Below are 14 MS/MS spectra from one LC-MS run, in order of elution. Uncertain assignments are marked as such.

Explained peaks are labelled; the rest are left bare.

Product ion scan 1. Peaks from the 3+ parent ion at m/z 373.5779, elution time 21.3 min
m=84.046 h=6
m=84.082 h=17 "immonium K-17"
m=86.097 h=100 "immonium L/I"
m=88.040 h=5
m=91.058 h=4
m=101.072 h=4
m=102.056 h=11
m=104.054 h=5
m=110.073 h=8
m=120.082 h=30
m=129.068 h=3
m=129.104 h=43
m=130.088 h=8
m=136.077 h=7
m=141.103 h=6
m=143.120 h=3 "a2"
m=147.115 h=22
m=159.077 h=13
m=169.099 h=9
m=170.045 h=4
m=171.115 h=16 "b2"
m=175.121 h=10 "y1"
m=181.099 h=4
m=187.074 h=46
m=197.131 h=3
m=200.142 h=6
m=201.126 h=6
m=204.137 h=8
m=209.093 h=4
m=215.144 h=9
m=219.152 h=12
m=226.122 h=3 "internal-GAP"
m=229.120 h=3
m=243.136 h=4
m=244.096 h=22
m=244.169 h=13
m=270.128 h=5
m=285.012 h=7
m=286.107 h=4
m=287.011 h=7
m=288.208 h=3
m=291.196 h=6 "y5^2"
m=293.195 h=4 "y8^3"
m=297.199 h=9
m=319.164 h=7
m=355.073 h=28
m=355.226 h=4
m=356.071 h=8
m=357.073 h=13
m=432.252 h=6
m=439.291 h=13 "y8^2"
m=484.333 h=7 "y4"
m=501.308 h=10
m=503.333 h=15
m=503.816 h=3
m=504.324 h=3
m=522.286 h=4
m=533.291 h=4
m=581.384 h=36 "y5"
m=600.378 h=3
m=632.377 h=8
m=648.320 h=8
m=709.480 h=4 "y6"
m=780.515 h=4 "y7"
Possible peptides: {"LGAPAKPPLVR": "99%"}
Chemical formula: C52H91N15O12
Mass error: +13.1 ppm
Species: Homo sapiens

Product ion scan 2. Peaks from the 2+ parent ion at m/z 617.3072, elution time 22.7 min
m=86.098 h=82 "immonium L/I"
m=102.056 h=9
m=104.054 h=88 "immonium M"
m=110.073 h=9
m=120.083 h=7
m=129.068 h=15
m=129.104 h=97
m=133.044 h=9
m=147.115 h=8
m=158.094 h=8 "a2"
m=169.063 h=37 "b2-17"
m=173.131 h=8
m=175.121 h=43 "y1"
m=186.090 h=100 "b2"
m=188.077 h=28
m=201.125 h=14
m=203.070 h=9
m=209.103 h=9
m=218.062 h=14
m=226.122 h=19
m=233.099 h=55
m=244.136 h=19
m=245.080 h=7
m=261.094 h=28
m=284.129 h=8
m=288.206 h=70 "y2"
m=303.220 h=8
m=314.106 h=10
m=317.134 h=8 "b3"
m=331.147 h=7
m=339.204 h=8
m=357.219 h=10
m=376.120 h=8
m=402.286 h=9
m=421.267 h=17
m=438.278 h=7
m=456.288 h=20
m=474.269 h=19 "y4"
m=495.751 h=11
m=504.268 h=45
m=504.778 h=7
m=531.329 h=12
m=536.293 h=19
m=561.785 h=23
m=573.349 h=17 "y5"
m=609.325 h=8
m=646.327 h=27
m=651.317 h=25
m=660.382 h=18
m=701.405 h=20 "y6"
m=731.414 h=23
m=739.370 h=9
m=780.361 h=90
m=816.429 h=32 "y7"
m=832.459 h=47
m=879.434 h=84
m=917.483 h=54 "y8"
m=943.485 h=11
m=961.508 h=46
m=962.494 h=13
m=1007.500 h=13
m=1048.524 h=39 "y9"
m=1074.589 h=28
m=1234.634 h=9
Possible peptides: {"GQMTDQVADLR": "99%"}
Chemical formula: C49H84N16O19S
Mass error: +14.5 ppm
Species: Homo sapiens

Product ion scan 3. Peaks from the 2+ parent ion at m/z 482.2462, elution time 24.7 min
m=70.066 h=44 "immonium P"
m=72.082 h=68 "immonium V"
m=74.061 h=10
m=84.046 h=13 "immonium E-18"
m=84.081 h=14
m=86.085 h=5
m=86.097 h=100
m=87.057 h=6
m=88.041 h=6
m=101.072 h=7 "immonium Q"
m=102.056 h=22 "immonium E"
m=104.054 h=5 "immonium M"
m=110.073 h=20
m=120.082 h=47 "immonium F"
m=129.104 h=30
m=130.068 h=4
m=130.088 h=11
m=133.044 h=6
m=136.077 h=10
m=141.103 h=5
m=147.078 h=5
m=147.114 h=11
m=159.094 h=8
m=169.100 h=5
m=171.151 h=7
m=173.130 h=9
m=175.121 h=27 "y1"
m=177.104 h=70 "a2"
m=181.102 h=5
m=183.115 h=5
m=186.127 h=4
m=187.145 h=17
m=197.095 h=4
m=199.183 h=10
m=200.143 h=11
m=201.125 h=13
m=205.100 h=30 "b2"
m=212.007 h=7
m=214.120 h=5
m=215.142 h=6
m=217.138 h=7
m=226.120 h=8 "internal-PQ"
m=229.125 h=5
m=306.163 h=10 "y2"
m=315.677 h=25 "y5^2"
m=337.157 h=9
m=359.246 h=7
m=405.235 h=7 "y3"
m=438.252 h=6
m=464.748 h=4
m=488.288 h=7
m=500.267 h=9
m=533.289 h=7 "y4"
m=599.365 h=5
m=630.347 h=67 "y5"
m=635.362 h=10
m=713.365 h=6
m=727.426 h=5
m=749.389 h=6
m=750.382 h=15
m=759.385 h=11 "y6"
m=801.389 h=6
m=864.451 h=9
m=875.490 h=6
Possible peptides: {"GFEPQVMR": "99%"}
Chemical formula: C42H66N12O12S
Mass error: +14.0 ppm
Species: Homo sapiens

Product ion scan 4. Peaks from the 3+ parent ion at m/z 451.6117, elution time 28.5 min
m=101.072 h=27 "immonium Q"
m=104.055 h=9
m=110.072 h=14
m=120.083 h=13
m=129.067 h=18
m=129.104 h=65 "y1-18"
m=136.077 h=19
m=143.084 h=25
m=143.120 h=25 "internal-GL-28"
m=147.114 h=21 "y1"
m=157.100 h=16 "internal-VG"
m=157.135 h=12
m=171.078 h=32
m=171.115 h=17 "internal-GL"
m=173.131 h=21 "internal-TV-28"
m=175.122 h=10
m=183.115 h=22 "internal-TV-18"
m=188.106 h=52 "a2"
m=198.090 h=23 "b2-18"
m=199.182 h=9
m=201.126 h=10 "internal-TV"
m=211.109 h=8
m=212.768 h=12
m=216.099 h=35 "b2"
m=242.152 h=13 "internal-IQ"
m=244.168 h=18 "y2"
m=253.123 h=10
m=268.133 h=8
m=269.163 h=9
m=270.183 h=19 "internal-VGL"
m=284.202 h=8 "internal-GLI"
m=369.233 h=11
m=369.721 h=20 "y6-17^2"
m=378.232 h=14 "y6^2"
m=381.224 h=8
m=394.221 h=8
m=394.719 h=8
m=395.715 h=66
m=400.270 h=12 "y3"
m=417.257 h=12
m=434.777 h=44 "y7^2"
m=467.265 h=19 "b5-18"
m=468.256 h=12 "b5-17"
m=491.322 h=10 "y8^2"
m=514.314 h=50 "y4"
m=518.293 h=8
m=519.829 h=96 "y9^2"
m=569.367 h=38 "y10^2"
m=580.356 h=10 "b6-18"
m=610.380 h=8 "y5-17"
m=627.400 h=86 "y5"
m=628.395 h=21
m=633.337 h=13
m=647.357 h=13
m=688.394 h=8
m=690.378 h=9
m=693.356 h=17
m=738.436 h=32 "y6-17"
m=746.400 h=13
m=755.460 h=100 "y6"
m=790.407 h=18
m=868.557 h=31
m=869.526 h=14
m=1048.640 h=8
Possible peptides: {"NTVGLIQLNRPK": "99%"}
Chemical formula: C59H105N19O17
Mass error: +14.5 ppm
Species: Homo sapiens

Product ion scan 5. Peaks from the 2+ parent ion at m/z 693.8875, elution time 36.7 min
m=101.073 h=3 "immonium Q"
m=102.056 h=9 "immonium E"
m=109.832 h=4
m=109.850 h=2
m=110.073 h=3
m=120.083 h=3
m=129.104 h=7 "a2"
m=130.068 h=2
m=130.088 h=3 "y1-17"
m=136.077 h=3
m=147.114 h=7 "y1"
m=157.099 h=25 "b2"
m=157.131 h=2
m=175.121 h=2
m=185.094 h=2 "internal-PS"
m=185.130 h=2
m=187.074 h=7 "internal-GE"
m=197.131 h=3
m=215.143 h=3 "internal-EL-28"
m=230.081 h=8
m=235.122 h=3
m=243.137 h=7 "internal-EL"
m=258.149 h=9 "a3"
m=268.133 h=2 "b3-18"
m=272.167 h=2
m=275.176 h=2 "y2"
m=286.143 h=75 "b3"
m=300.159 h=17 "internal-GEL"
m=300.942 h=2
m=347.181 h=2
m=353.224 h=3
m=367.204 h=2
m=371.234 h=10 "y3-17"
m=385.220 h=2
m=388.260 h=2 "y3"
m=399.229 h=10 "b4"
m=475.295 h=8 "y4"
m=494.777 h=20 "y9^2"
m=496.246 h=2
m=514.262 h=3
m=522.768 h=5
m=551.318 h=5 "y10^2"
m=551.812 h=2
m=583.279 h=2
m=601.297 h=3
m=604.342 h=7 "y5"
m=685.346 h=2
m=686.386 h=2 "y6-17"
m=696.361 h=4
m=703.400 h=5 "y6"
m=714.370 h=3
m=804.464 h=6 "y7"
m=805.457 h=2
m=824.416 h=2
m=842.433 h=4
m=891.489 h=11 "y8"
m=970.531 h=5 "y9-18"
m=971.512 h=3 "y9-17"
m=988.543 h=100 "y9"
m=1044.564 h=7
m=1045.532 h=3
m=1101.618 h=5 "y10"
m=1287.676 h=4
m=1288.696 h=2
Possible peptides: {"VGELPSTVESLQK": "99%"}
Chemical formula: C60H103N15O22
Mass error: +14.6 ppm
Species: Homo sapiens

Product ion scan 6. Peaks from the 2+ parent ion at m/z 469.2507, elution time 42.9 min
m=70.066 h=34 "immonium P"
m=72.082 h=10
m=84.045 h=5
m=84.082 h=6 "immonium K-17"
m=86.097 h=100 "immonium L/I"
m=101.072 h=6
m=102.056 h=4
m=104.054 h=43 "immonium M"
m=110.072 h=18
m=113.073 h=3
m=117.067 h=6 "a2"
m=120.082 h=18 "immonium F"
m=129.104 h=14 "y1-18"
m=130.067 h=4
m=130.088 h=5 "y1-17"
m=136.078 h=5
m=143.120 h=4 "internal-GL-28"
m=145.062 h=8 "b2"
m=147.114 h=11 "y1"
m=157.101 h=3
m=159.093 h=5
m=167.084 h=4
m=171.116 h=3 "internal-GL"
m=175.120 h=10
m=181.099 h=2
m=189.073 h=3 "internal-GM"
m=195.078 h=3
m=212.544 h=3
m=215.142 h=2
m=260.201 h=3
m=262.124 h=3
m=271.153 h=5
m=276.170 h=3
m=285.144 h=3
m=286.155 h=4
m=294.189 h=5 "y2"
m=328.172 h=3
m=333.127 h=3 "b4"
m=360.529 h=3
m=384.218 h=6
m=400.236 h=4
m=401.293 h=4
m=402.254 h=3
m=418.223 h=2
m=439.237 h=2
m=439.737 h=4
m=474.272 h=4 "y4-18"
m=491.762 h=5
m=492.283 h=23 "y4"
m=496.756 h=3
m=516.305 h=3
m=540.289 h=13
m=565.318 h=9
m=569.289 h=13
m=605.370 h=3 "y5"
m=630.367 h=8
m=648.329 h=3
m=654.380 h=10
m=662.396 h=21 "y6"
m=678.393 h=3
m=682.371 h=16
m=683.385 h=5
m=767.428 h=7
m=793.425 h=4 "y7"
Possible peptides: {"SGMGLPTFK": "99%"}
Chemical formula: C42H68N10O12S
Mass error: +13.8 ppm
Species: Homo sapiens

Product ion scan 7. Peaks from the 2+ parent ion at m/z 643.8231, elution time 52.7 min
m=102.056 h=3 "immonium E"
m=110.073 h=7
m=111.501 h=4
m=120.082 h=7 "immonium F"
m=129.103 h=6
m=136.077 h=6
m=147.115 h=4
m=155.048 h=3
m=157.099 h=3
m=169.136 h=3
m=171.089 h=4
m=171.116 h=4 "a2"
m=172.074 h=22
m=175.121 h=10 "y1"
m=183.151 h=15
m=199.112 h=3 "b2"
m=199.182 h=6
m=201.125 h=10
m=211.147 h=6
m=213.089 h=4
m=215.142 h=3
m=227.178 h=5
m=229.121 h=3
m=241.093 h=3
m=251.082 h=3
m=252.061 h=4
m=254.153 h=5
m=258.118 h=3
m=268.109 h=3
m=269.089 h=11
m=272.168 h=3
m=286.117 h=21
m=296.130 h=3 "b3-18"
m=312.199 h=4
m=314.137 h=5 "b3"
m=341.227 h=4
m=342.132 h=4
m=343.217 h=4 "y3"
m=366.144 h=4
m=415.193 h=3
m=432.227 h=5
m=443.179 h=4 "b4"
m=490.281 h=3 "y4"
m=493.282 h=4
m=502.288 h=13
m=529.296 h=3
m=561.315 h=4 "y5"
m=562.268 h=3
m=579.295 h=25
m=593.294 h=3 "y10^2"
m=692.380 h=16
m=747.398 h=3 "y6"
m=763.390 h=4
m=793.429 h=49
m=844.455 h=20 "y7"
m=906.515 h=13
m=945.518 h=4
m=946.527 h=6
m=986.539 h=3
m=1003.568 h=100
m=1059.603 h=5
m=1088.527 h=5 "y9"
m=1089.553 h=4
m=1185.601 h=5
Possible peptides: {"TPDEPWAFPAR": "90%"}
Chemical formula: C60H83N15O17
Mass error: +17.5 ppm
Species: Homo sapiens

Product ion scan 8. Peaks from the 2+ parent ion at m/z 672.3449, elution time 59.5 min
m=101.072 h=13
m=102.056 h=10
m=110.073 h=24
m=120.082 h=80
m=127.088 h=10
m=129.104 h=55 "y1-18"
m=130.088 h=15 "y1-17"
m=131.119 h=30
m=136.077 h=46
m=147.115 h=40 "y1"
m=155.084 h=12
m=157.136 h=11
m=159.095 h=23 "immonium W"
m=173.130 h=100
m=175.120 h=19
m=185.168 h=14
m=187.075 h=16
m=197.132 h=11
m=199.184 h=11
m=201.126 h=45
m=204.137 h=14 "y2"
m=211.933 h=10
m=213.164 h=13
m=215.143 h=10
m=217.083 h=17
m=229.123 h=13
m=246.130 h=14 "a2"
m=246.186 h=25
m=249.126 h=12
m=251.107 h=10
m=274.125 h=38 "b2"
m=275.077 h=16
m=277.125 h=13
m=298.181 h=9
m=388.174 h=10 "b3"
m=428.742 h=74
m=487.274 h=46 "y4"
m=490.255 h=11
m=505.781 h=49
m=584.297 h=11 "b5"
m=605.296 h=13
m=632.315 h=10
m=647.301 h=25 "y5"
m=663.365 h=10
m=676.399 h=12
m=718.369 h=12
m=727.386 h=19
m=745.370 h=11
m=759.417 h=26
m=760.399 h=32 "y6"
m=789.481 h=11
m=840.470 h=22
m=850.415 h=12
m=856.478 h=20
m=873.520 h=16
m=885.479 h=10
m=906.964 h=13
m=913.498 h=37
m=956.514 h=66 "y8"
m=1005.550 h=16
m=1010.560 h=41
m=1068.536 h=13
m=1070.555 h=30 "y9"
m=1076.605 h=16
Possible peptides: {"IC(+57.02)NPVLC(+57.02)PWGK": "99%"}
Chemical formula: C60H94N16O15S2
Mass error: +16.8 ppm
Species: Homo sapiens

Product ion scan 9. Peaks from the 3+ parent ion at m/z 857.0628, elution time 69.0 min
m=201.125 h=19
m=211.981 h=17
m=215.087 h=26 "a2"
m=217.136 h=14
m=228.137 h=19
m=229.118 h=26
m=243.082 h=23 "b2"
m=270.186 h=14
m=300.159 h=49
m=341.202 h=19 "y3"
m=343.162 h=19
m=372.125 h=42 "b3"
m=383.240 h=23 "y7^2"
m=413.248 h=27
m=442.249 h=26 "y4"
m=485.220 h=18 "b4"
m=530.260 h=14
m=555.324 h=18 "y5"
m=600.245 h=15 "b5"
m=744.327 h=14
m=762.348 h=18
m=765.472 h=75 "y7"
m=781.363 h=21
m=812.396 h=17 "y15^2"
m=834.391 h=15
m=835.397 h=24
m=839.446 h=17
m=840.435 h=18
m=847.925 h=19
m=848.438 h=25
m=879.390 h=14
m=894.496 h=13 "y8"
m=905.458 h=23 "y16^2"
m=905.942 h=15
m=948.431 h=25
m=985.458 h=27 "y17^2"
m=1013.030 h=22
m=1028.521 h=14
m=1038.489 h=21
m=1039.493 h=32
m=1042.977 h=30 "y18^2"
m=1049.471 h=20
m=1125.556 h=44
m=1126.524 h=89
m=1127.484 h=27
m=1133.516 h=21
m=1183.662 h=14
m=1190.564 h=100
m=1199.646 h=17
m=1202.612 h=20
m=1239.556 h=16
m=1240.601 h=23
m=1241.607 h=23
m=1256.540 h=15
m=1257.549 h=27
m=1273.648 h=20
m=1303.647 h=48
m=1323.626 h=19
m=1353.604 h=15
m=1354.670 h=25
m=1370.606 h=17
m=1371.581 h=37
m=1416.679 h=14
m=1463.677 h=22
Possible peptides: {"C(+39.99)VELDC(+57.02)WDGKGEDQEPIITHGK": "40%", "another sequence or form": "60%"}

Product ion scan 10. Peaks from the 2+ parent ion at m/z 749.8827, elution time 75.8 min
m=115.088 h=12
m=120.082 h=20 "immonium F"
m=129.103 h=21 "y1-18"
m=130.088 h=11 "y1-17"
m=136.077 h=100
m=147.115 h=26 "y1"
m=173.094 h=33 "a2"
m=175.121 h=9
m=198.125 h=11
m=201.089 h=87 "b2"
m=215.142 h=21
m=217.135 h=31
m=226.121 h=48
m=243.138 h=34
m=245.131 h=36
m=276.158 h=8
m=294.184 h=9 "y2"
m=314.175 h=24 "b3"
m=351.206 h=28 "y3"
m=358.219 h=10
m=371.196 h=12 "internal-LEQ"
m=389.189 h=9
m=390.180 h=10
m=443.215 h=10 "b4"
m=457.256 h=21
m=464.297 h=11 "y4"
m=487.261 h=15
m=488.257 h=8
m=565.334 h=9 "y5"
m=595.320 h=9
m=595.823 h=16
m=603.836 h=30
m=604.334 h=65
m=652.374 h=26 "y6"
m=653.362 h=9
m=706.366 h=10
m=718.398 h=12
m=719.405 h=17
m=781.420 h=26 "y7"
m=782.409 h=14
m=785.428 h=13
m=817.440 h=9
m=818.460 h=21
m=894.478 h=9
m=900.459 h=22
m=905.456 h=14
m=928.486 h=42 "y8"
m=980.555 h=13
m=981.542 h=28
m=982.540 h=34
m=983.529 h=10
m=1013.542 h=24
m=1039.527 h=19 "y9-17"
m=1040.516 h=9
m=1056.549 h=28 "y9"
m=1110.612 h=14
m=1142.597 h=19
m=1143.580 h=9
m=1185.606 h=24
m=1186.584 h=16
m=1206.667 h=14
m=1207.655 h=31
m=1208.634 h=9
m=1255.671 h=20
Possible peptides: {"AELEQFESTIGFK": "99%"}
Chemical formula: C68H103N15O23
Mass error: +10.5 ppm
Species: Homo sapiens

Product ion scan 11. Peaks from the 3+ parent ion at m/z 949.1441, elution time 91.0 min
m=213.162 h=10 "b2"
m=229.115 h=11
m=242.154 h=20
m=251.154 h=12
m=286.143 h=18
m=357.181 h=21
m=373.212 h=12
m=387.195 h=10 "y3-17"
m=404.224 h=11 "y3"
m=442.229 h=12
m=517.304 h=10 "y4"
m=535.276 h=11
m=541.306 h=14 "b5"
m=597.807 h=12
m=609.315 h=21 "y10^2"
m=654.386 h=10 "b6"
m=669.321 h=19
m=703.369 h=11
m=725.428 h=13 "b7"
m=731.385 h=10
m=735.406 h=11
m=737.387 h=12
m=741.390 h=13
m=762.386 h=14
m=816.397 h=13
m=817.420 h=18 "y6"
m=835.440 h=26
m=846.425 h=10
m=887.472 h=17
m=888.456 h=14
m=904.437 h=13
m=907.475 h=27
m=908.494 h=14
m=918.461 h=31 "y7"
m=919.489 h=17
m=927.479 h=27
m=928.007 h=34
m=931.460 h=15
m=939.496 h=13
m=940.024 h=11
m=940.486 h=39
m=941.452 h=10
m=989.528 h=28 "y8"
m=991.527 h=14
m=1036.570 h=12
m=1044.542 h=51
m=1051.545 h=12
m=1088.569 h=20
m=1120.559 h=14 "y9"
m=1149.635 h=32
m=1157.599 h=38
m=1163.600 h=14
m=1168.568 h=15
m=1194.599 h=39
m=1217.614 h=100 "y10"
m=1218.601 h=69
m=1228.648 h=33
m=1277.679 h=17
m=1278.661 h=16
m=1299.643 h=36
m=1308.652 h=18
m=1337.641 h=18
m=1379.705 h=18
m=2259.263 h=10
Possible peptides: {"VLQEALAGQLDSNC(+57.02)QPMATNWIQEK via the M+1 peak": "90%"}
Chemical formula: C121H194N34O41S2
Species: Homo sapiens

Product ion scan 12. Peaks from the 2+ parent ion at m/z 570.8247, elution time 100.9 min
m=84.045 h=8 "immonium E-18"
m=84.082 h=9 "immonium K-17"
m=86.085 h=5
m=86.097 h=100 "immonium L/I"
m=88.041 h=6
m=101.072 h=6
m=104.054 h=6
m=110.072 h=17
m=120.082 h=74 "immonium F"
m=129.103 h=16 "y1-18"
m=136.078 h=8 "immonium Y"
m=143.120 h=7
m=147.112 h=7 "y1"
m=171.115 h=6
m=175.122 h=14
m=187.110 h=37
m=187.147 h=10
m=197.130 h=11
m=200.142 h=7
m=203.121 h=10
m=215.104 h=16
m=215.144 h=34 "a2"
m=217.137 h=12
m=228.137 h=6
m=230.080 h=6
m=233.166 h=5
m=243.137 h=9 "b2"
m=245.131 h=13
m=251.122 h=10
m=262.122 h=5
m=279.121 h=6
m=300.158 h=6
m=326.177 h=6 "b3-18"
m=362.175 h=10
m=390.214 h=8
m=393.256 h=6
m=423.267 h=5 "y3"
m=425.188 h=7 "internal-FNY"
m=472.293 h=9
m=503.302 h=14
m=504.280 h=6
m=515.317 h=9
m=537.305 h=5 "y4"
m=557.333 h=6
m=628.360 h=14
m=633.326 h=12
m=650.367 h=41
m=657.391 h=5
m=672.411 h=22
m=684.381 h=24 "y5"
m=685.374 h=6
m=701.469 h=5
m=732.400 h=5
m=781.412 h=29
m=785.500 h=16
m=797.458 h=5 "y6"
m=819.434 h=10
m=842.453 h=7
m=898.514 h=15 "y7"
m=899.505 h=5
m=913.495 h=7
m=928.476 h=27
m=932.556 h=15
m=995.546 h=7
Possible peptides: {"EITIFNYLK": "85%", "another sequence or form": "15%"}
Chemical formula: C55H85N11O15
Mass error: +10.7 ppm
Species: Homo sapiens

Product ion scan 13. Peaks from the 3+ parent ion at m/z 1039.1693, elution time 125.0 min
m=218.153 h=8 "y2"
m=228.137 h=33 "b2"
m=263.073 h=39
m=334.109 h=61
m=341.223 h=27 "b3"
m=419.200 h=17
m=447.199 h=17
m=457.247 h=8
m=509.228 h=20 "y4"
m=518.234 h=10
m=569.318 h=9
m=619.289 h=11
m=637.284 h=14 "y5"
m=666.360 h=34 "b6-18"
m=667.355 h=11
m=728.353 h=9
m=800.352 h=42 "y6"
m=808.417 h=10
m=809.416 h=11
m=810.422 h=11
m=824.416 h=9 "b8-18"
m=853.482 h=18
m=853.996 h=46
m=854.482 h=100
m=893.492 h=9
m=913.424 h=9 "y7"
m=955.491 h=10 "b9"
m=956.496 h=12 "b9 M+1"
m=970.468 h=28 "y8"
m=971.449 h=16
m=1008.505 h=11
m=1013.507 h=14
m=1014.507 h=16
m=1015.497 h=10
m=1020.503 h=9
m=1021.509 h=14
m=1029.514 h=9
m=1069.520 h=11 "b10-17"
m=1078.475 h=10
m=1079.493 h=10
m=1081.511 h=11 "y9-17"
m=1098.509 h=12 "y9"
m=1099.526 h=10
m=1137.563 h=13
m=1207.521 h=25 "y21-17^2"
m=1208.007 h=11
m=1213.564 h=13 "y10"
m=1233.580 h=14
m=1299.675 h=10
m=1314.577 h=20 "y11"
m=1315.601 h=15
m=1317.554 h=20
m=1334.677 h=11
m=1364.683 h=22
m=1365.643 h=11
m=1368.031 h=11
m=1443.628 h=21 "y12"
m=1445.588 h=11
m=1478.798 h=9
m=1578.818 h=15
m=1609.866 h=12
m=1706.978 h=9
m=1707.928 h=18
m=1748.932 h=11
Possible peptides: {"LNLLDDGTLMIQN(+0.98)TQETDQGIYQC(+57.02)MAK via the M+1 peak": "55%", "LNLLDDGTLMIQ(+0.98)NTQETDQGIYQC(+57.02)MAK via the M+1 peak": "15%", "LNLLDDGTLMIQNTQ(+0.98)ETDQGIYQC(+57.02)MAK via the M+1 peak": "10%", "another sequence or form": "20%"}
Species: Homo sapiens

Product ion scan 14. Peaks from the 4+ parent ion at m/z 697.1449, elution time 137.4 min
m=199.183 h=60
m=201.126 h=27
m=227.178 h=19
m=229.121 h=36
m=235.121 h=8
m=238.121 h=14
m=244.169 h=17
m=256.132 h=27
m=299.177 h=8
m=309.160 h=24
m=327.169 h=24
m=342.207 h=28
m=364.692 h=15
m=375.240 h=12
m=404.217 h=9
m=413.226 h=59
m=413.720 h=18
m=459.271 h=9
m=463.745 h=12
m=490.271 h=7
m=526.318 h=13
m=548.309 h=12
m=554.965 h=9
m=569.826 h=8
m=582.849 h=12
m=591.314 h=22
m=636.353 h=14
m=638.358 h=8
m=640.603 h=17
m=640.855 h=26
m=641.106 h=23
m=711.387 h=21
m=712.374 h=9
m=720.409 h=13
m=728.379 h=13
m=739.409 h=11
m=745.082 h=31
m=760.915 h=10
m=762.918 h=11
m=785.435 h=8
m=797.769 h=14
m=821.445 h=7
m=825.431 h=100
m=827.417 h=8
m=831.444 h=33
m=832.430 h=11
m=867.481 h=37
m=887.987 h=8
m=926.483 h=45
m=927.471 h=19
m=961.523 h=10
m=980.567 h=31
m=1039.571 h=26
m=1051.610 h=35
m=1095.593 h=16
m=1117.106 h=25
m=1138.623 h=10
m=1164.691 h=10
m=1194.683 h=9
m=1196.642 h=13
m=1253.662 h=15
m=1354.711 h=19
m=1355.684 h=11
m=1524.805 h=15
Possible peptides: no confident match

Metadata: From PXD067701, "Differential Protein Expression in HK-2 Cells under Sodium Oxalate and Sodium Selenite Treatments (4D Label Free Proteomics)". The biological material was derived from Homo sapiens. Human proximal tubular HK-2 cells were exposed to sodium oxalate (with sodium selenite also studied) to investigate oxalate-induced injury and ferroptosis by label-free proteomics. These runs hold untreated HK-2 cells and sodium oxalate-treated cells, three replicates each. Recorded for this sample: strain: HK-2; material: cells. Protease for the digest: trypsin. Which instrument and fragmentation? Q Exactive and HCD.